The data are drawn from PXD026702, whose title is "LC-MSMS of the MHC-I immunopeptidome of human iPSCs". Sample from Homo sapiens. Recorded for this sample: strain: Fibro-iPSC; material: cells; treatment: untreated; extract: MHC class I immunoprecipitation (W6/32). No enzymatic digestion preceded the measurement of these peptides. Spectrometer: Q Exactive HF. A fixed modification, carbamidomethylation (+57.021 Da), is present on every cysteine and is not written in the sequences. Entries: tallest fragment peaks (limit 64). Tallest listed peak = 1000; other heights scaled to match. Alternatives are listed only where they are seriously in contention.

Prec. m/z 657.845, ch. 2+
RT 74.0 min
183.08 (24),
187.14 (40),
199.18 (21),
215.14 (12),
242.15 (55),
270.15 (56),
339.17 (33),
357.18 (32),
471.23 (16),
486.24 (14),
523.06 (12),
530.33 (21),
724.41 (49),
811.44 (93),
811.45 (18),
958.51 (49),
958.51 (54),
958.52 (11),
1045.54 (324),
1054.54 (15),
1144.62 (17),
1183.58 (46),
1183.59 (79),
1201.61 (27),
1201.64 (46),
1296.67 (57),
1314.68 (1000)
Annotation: 242.15: a3, 270.15: b3, 339.17: b4-H2O, 357.18: b4, 471.23: b9²⁺, 486.24: b5-H2O, 530.33: y4, 724.41: y6, 811.44: y7, 958.51: y8, 1045.54: y9, 1054.54: b10, 1144.62: y10, 1183.58: b11, 1201.64: y11, 1314.68: precursor
Sequences that fit:
#1 [Acetyl]-AGVSFSGHRLEL: 99%
Calculated monoisotopic mass: 1313.6728 Da
Matched intensity: 84%
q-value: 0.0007
Protein match: Drebrin (DBN1, Q16643)
Location: 2-13
Residues whose order the peaks leave open: G7-H8